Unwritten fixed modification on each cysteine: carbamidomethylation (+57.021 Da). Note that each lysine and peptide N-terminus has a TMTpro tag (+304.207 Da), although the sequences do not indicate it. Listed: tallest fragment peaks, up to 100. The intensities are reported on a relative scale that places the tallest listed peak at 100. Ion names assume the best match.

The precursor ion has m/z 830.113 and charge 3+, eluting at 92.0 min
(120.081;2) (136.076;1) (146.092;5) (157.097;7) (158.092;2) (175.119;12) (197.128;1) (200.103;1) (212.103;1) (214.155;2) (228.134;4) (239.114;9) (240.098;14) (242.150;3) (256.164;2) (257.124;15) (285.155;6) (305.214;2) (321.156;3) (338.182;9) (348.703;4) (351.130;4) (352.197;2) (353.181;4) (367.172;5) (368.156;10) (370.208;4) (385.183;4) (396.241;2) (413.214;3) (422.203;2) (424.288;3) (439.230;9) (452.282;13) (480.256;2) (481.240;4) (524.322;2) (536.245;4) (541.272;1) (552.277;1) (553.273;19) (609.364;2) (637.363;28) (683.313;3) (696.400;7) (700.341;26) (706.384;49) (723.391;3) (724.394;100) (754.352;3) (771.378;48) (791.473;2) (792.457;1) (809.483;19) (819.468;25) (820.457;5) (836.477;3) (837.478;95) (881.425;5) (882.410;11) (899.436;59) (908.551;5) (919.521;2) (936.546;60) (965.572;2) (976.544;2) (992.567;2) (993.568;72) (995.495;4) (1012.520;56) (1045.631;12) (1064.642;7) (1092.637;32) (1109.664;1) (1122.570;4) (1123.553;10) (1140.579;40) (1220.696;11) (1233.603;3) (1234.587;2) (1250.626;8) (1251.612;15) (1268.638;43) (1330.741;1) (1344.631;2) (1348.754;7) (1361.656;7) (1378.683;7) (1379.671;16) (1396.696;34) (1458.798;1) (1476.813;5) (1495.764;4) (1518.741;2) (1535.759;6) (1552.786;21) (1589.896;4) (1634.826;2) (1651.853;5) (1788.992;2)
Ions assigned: y1 175.12, y2 338.18, y3 439.23, y4 553.27, y5 700.34, y6 771.38, y7 899.44, y8 1012.52, y9 1140.58, y10 1268.64, y11 1396.70, y12 1495.76, y13 1552.79, y14 1651.85, b1 452.28, b3 637.36, b4 724.39, b5 837.48, b6 936.55, b7 993.57, b8 1092.64, b9 1220.70, b10 1348.75, b11 1476.81, b12 1589.90, b14 1788.99, y1-NH3 158.09, y2-NH3 321.16, y3-NH3 422.20, y4-NH3 536.25, y5-NH3 683.31, y6-NH3 754.35, y7-H2O 881.43, y7-NH3 882.41, y8-NH3 995.50, y9-H2O 1122.57, y9-NH3 1123.55, y10-H2O 1250.63, y10-NH3 1251.61, y11-H2O 1378.68, y11-NH3 1379.67, y13-NH3 1535.76, y14-NH3 1634.83, b4-H2O 706.38, b5-H2O 819.47, b5-NH3 820.46, b6-NH3 919.52, b7-NH3 976.54, b10-H2O 1330.74, b11-H2O 1458.80, a1 424.29, a3 609.36, a4 696.40, a5 809.48, a6 908.55, a7 965.57, a8 1064.64, int(VG) 157.10, int(QA) 200.10, int(QL-CO) 214.16, int(VQ) 228.13, int(QL) 242.15, int(VGV) 256.16, int(QQ) 257.12, int(GVQ) 285.16, int(QQL) 370.21, int(QQQ) 385.18, int(GVQQ) 413.21, F immonium 120.08, Y immonium 136.08, cleaved tag 305.21
Putative peptide: FANSLVGVQQQLQAFNTYR (confidence 99%)
Formula: C106[13C]7H175N29[15N]2O32 | Theoretical neutral mass: 2487.3195 Da | Intensity explained: 91% | Bond coverage: 17 of 18 | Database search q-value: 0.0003 | Source protein: Spectrin beta chain (Sptbn1, A6JQC5) | Organism: Rattus norvegicus | Measured neutral mass: 2487.317 Da | Order not shown by the fragments: A2-N3

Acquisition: In terms of species, the sample is from Rattus norvegicus. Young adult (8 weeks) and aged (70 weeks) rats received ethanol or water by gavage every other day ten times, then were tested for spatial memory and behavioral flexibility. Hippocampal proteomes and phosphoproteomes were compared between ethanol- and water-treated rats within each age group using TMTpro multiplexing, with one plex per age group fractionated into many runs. The sample: material: hippocampus; time: young adult (8 weeks old at start); tmt mix: ethanol gavage and water gavage rats; fraction: 20. Protein cleavage by trypsin. The mass spectrometer was Q Exactive HF.